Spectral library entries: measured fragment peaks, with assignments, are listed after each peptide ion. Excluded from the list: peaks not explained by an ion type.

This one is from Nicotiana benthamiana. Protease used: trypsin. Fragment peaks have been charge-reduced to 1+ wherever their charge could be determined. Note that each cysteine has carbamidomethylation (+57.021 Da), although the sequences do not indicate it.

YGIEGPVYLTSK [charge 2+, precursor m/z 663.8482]
129.102 0.125 "y_1-H2O"
136.076 0.838 "immonium Y"
147.113 0.099 "y_1"
221.092 0.241 "b_2"
234.144 0.047 "y_2"
254.150 1.000 "int GPV"
334.176 0.109 "b_3"
335.193 0.101 "y_3"
417.213 0.139 "int GPVY"
448.276 0.081 "y_4"
463.218 0.061 "b_4"
611.338 0.174 "y_5"
807.461 0.302 "y_7"
864.482 0.691 "y_8"
975.514 0.130 "y_9-H2O"
993.524 0.603 "y_9"
1089.575 0.296 "y_10-NH3"
1106.610 0.073 "y_10"
1163.630 0.252 "y_11"
Confidence: high